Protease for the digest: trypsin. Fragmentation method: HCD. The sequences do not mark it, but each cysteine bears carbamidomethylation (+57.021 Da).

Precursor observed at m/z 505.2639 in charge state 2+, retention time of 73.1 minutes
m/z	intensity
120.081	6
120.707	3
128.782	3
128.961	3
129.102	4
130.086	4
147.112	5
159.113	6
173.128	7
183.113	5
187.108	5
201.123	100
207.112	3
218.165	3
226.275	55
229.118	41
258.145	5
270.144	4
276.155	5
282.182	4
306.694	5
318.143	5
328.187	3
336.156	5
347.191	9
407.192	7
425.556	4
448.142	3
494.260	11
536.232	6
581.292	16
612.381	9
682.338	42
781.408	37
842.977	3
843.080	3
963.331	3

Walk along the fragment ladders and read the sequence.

The precursor has m/z 505.2639 and charge 2+, which gives a neutral mass of 1008.513 Da.

y fragments, read from the C-terminus, starting with one water and one proton (19.018):
y1 147.112: +128.094 = K
y2 276.155: +129.043 = E
y3 347.191: +71.036 = A
y4 494.260: +147.069 = F
y5 581.292: +87.032 = S
y6 682.338: +101.046 = T
y7 781.408: +99.070 = V
Whole peptide (MH+) minus the last y ion: 228.11 = tentatively D + L/I, or E + V, or M + P, order unknown

Stepping through the b ions from the N-terminus, beginning from a proton (1.007):
b2 229.118: +228.111 = tentatively D + L/I, or E + V, or M + P, order unknown
b3 328.187: +99.069 = V

Putting the steps together: <228.111>VTSFAEK. This is not a full sequence.

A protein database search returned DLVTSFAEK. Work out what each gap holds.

DL weighs 228.111, for the gap of 228.111.
Total: 1008.513 Da calculated, 1008.513 Da from the precursor.

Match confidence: secure, 99%
Explained peaks:
- a2, 201.123
- y6, 682.338
- b2, 229.118
- y7, 781.408
- y5, 581.292
- y4, 494.260
- y3, 347.191
- internal TSFA, 407.192
- imm F, 120.081
- y2, 276.155
- y1, 147.112
- y2-H2O, 258.145
- internal TSF, 336.156
- internal TSF-H2O, 318.143
- y1-NH3, 130.086
- y1-H2O, 129.102
- b3, 328.187